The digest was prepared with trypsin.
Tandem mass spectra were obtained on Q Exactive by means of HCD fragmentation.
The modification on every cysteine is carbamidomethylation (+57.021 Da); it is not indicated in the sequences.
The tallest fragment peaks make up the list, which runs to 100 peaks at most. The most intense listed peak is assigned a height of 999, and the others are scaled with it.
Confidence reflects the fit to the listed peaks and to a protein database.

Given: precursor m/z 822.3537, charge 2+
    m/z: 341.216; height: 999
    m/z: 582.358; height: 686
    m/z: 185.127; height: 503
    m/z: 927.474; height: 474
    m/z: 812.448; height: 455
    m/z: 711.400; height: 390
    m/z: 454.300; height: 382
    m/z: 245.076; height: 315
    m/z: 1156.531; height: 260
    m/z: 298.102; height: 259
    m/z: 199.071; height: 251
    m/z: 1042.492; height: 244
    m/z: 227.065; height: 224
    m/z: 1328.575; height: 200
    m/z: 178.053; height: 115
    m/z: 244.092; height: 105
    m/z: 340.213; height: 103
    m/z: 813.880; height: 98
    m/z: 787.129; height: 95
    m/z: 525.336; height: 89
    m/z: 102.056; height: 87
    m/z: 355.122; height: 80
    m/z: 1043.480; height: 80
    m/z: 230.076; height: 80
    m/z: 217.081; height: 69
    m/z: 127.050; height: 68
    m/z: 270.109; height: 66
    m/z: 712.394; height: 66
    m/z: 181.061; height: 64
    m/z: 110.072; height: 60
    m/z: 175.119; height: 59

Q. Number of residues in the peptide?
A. 16 residues in total.

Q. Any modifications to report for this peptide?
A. Yes. Modification list: a heavy SILAC label on R16.

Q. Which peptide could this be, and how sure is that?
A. EDAGDNDDTEGAIGVR(+10.01)
ID confidence: high, 99%
Competing matches: nothing close

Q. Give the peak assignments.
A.
102.056 a1
185.127 y1
217.081 a2
227.065 b2-18
230.076 int. DN
244.092 int. DAG
245.076 b2
298.102 b3-18
341.216 y3
355.122 b4-18
454.300 y4
525.336 y5
582.358 y6
711.400 y7
812.448 y8
927.474 y9
1042.492 y10

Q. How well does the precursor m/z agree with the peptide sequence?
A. Against the calculated m/z of 822.3546, the error is -1.1 ppm.